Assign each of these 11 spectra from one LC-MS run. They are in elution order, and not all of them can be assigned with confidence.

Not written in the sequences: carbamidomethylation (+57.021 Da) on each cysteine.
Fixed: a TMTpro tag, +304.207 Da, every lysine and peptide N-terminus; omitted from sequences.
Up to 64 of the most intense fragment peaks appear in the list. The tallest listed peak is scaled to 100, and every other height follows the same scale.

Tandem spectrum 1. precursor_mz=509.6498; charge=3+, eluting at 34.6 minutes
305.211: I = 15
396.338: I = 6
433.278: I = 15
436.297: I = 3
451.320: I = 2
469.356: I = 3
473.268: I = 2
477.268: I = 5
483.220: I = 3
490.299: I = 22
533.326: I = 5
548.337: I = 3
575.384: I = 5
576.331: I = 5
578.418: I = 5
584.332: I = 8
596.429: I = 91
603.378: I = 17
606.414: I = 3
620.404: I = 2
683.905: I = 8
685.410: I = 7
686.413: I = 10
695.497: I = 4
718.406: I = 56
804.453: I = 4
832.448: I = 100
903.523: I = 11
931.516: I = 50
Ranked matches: unknown

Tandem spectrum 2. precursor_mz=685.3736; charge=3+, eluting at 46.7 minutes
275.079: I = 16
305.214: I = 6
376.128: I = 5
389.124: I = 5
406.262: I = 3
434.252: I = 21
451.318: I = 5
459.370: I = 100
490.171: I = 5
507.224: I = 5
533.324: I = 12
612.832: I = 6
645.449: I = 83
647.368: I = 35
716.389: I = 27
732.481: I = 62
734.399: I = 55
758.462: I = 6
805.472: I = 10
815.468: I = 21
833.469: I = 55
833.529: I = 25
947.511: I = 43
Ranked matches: unassigned

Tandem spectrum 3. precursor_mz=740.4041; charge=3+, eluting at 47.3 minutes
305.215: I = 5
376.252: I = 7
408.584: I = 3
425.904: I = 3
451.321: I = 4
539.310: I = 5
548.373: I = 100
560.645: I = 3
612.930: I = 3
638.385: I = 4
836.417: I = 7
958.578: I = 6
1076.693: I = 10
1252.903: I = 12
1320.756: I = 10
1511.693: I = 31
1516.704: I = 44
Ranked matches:
* AYVFERDQSVGDPK (90%)
Chemical formula: C87[13C]14H157N21[15N]4O30; Protein's organism: Homo sapiens; Residues whose order the peaks leave open: F4-D12
Fragment annotation: 305.215 [cleaved tag], 376.252 [b1], 451.321 [y1], 539.310 [b2], 548.373 [y2], 638.385 [b3], 836.417 [b12^2+]

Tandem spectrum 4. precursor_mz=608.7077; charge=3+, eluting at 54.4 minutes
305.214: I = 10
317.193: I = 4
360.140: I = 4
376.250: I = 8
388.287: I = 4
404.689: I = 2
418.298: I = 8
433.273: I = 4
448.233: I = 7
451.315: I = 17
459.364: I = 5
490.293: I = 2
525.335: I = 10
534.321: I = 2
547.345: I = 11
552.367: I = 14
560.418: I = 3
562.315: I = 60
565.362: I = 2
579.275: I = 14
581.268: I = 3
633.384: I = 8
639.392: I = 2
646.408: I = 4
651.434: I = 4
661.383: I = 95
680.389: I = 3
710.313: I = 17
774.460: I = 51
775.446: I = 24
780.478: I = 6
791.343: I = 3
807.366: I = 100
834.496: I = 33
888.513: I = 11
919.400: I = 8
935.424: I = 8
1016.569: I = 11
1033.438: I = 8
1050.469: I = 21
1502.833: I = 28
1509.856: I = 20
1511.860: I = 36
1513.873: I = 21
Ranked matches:
* LEVELREVTK (90%)
Chemical formula: C69[13C]14H144N16[15N]4O24; Protein's organism: Homo sapiens; Residues whose order the peaks leave open: L5-R6
Fragment annotation: 305.214 [cleaved tag], 418.298 [b1], 451.315 [y1], 525.335 [y6^2+], 547.345 [b2], 552.367 [y2], 639.392 [y8^2+], 646.408 [b3], 651.434 [y3], 775.446 [b4], 780.478 [y4]

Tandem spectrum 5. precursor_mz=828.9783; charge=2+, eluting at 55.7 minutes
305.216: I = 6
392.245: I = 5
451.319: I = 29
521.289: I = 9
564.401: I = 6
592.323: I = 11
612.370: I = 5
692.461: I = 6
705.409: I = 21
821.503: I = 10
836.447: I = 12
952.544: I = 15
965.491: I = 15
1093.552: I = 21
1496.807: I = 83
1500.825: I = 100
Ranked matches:
* SEAIMEQLK (99%)
Chemical formula: C60[13C]14H127N13[15N]4O22S; Protein's organism: Homo sapiens; Residues whose order the peaks leave open: none
Fragment annotation: 305.216 [cleaved tag], 392.245 [b1], 451.319 [y1], 521.289 [b2], 564.401 [y2], 592.323 [b3], 692.461 [y3], 705.409 [b4], 821.503 [y4], 836.447 [b5], 952.544 [y5], 965.491 [b6], 1093.552 [b7]

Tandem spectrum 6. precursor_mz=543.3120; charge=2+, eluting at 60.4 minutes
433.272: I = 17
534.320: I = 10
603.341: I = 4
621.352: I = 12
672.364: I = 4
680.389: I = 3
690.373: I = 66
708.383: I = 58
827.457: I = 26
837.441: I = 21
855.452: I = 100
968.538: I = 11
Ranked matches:
* QTSSFLV (99%)
Chemical formula: C43[13C]7H81N9[15N]2O15; Protein's organism: Homo sapiens; Residues whose order the peaks leave open: none
Fragment annotation: 433.272 [b1], 534.320 [b2], 603.341 [b3-H2O], 621.352 [b3], 680.389 [a4], 690.373 [b4-H2O], 708.383 [b4], 827.457 [a5], 837.441 [b5-H2O], 855.452 [b5], 968.538 [b6]

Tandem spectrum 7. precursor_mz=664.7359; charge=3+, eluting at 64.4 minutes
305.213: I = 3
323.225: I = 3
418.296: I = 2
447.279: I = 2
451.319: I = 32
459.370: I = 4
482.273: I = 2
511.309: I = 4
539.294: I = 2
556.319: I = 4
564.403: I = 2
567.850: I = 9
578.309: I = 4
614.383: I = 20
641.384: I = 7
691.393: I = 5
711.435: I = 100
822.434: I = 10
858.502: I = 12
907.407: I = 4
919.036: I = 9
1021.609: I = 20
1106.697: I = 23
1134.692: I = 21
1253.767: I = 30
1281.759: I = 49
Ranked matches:
* LRYVANIFPYK (65%)
* LRYVANLFPYK (30%)
The sequence fits with Ile and with Leu.
Fragment annotation under the best match: 305.213 [cleaved tag], 418.296 [b1], 451.319 [y1], 511.309 [b6^2+], 567.850 [b7^2+], 614.383 [y2], 641.384 [b8^2+], 711.435 [y3], 858.502 [y4], 1021.609 [b6], 1106.697 [a7], 1134.692 [b7], 1253.767 [a8], 1281.759 [b8]

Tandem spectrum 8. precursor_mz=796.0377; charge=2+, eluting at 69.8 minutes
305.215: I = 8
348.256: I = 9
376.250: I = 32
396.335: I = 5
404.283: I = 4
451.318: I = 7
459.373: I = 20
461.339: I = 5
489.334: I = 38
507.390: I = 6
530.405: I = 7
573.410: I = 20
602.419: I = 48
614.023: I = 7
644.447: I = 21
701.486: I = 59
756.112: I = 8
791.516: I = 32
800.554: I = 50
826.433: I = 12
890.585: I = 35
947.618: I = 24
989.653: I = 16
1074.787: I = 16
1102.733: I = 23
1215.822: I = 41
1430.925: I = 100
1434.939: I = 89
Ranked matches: no peptide assigned

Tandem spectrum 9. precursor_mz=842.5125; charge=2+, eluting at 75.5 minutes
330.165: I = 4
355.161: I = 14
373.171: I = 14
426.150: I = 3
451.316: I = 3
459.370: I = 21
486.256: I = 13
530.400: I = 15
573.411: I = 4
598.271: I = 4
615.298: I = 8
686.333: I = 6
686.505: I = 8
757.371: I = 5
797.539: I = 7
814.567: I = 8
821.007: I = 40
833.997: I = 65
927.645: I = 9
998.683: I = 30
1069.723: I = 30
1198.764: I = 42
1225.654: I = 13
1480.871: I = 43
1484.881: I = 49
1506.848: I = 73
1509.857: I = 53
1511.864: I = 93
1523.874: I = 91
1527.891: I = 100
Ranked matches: no confident match

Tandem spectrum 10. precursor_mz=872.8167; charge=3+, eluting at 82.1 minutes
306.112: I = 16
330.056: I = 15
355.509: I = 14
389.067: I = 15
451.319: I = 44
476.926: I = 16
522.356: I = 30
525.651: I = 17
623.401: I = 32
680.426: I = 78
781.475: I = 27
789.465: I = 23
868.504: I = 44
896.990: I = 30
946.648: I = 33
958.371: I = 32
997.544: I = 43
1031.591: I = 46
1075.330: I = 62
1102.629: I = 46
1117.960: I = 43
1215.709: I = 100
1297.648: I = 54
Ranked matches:
* ELLELEALSM[Oxidation]AVESTGTAK (99%)
Chemical formula: C101[13C]14H196N22[15N]4O39S; Protein's organism: Homo sapiens; Residues whose order the peaks leave open: E1-E4, L5-E6, S9-V12
Fragment annotation: 306.112 [SM[Oxidation]A internal], 451.319 [y1], 522.356 [y2], 623.401 [y3], 680.426 [y4], 781.475 [y5], 789.465 [b4], 868.504 [y6], 997.544 [y7], 1031.591 [b6], 1102.629 [b7], 1215.709 [b8], 1297.648 [y10-NH3]

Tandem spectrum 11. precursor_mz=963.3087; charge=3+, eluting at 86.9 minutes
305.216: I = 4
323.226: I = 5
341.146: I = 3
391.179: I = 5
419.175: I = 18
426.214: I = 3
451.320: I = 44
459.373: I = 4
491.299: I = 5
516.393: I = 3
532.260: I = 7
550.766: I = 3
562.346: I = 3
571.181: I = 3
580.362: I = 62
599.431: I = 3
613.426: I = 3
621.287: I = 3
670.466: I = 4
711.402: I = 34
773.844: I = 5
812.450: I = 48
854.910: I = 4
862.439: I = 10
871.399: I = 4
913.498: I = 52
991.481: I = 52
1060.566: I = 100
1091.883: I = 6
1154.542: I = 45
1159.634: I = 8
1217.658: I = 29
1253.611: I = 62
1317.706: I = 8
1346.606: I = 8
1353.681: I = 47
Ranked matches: no reliable match

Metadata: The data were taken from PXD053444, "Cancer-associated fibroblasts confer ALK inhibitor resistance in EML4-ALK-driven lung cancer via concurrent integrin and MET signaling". Sample source (organism): Homo sapiens. Recorded for this sample: run type: fraction series; extract: whole proteome (no phospho-enrichment); tmt channels: vehicle (DMSO) or ALK inhibitor (AL1), monoculture or coculture with fibroblasts, 4 replicates each; fraction: 14. Protease for the digest: trypsin. Source instrument: Q Exactive.